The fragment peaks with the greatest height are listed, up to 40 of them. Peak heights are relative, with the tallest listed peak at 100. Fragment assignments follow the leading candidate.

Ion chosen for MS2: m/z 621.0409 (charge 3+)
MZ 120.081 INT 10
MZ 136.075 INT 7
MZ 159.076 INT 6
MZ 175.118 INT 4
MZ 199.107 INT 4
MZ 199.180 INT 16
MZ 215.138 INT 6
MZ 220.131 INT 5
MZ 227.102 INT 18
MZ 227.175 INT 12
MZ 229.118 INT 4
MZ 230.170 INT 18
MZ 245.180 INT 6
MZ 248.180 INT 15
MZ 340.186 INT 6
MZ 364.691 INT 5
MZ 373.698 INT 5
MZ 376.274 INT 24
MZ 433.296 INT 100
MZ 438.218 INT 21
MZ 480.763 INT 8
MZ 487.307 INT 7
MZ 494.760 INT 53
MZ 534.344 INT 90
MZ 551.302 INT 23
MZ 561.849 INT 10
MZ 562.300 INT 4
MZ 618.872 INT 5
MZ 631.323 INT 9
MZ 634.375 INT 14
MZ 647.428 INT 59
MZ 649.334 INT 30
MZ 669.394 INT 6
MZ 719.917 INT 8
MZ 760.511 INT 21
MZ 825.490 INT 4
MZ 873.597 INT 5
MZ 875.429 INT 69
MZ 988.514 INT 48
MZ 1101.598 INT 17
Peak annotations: 159.076 [int. TG] | 199.107 [int. PE-CO] | 199.180 [int. II-CO] | 215.138 [int. IT] | 227.102 [int. PE] | 227.175 [int. II] | 230.170 [whole tag] | 340.186 [int. PEI] | 376.274 [y1] | 433.296 [y2] | 534.344 [y3] | 562.300 [b4] | 631.323 [b5-H2O] | 647.428 [y4] | 649.334 [b5] | 760.511 [y5] | 873.597 [y6] | 875.429 [b7] | 988.514 [b8] | 1101.598 [b9]
ID: (tmt)-ASSSSPEIIIITGK(tmt) 0.99
Molecular formula: C77[13C]8H147N17[15N]2O26
Monoisotopic mass: 1860.0974 Da
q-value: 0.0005
Protein: Sigma-54-dependent Fis family transcriptional regulator (DQK91_19385, A0A6P1ZC68)
Location: 70-83
Measured neutral mass: 1860.101 Da
Order not fixed by the main ion series: A1-S4, P6-E7

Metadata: Source species: Oceanidesulfovibrio marinus. Recorded for this sample: run type: fraction series; strain: CS1; material: cells. enzyme=trypsin. Tandem mass spectra were obtained on Q Exactive Plus by means of HCD fragmentation.